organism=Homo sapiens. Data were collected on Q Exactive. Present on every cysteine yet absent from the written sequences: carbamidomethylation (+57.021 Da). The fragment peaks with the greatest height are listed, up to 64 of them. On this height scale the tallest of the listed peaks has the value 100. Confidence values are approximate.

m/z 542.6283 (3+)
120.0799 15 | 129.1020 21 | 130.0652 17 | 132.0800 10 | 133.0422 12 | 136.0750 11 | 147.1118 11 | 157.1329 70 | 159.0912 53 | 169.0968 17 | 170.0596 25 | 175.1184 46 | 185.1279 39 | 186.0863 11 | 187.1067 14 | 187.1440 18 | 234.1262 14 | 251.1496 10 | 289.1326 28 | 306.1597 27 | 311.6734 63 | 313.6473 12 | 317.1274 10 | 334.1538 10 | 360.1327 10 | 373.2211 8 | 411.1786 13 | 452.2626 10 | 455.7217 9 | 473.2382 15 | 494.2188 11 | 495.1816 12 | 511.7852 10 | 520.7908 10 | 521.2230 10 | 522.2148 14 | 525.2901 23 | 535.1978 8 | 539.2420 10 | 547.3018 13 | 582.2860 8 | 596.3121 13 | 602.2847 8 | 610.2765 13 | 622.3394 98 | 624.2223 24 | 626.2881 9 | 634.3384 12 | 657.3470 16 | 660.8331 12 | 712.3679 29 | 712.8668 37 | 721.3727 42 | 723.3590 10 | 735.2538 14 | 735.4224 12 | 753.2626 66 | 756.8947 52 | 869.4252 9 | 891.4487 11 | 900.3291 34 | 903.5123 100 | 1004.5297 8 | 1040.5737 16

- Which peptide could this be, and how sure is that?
  1. LAQCLHPALPGGVHR (confident)

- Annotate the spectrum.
  133.0422  imm. C(cam)
157.1329  a2
169.0968  internal PA
175.1184  y1
185.1279  b2
251.1496  internal LH
306.1597  internal HPA
311.6734  y6++
360.1327  internal AQC
411.1786  internal CLH
452.2626  y9++
520.7908  y10++
525.2901  y5
539.2420  internal QCLH
622.3394  y6
657.3470  y12++
712.8668  y13-NH3++
721.3727  y13++
723.3590  b6
735.4224  y7
756.8947  y14++
891.4487  b8
903.5123  y9
1004.5297  b9
1040.5737  y10

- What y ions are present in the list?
  y1, y5, y6, y7, y9, y10, y12, y13 and y14.